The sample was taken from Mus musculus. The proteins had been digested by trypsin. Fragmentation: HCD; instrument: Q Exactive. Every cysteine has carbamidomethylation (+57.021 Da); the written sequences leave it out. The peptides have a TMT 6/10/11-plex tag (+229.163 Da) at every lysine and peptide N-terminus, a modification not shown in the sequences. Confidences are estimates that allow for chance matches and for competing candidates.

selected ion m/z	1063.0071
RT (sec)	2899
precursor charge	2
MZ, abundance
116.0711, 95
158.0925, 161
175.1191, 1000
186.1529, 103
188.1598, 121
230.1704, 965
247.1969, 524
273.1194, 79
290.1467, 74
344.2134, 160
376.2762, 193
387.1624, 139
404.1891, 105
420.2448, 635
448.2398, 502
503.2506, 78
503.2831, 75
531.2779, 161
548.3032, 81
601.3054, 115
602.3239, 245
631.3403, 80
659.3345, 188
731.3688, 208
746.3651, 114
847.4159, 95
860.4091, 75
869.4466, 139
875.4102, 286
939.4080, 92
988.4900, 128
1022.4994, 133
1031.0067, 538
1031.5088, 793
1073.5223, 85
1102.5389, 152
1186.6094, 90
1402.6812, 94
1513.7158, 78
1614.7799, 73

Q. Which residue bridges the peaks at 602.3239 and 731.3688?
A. Peak-to-peak difference 129.0449; matches glutamate (E), residue mass 129.0426.

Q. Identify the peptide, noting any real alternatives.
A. W(+31.99)M(+15.99)QSELNVEEVVNDR
Estimated probability: 90%

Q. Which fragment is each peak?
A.
y1	175.1191
whole tag	230.1704
precursor-CH4SO(2+) 13C	1031.5088
a1	420.2448
precursor-CH4SO(2+)	1031.0067
b1	448.2398
b5-CH4SO	875.4102
y5	602.3239
y6	731.3688
b3-CH4SO	659.3345
y1-NH3	158.0925
b2-CH4SO	531.2779
b7-CH4SO	1102.5389
y3-NH3	387.1624
b6-CH4SO	988.4900
b4-CH4SO	746.3651
y3	404.1891
y12	1402.6812
b5	939.4080
y10	1186.6094
y9	1073.5223
y2-NH3	273.1194
y13-NH3	1513.7158
y7	860.4091
y2	290.1467

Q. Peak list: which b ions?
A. b1 and b5.